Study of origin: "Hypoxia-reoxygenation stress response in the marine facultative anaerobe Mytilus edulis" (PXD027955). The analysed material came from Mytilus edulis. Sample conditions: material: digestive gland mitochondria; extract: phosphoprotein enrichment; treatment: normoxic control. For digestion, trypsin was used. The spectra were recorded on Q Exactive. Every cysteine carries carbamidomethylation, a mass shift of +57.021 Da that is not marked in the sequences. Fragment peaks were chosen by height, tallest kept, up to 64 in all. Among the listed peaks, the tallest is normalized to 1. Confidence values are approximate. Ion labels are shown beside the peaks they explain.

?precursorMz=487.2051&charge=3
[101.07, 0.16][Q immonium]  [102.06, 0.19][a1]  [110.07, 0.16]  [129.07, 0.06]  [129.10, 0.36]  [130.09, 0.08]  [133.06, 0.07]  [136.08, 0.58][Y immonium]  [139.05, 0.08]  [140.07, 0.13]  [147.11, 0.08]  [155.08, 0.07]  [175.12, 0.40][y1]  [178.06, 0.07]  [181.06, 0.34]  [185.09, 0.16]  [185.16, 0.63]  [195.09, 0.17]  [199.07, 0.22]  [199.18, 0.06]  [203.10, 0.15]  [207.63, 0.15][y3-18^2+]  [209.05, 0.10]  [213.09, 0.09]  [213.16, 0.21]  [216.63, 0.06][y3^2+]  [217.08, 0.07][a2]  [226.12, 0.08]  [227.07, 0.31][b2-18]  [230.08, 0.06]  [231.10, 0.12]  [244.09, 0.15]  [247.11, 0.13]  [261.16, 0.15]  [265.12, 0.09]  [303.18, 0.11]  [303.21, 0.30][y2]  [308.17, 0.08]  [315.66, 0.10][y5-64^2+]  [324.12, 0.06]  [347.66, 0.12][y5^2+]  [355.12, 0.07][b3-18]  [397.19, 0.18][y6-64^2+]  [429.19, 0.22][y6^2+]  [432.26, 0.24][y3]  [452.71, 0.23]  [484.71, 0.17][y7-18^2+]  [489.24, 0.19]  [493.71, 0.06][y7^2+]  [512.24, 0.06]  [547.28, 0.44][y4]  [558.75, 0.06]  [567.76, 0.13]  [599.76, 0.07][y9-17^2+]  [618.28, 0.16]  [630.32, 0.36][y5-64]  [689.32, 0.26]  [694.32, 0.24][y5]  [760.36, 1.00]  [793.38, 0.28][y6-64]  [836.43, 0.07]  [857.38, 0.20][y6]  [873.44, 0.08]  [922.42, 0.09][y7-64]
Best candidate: EDQTEYM[Oxidation]DEKR
Probability correct: 99%
Modified residues: oxidation on M7
Error: +0.1 ppm
Intensity explained: 43%
Backbone bonds with an ion: 7 of 10
Protein's organism: Mytilus edulis
Observed mass: 1458.593 Da
Probable second peptide in the scan: VIAAEGEQR (2+, m/z 486.76): 213.16: b2; 303.18: y2; 489.24: y4; 618.28: y5; 689.32: y6; 760.36: y7; 873.44: y8